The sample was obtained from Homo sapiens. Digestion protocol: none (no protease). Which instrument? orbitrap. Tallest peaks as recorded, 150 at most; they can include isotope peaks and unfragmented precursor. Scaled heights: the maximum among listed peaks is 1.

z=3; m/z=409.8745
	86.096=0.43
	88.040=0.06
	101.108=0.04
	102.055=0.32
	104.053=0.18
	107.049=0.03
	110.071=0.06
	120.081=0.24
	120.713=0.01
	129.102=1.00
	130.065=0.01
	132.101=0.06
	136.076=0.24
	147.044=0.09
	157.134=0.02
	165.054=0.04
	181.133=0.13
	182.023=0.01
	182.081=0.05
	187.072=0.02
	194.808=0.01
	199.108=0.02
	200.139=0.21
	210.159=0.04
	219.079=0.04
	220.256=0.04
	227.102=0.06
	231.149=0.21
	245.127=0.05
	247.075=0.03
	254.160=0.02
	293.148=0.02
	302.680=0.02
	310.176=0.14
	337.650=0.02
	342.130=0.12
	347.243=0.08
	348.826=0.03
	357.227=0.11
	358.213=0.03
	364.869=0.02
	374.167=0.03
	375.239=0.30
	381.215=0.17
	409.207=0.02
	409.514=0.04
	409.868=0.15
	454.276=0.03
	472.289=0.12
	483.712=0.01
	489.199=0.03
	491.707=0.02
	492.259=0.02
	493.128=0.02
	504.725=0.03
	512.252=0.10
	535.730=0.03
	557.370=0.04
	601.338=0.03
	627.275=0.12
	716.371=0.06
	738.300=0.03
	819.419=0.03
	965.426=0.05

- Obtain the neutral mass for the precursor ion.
  1226.602 Da = 3 × (m/z − 1.00728).

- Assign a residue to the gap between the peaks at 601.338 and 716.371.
  Gap of 115.033 observed, consistent with residue mass 115.027 for aspartate (D).

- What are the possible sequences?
  KVFPEDMAKY
ID confidence: very high, 99%

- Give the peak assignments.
  102.055 Imm-E; 375.239 b3; 136.076 Imm-Y; 120.081 Imm-F; 104.053 Imm-M; 381.215 y3; 310.176 y2; 627.275 y5; 472.289 b4; 342.130 internal PED; 357.227 b3-H2O; 512.252 y4; 347.243 a3; 716.371 b6; 88.040 Imm-D; 182.081 y1; 101.108 a1; 210.159 b2-H2O; 601.338 b5; 489.199 internal FPED; 454.276 b4-H2O; 358.213 b3-NH3; 738.300 y6-H2O; 293.148 y2-NH3

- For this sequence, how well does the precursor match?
  Computed m/z 409.8741, giving +0.9 ppm error.

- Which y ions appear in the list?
  y1, y2, y3, y4 and y5.

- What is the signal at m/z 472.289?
  m/z 472.289: b4, the first 4 residues (KVFP), charge 1+.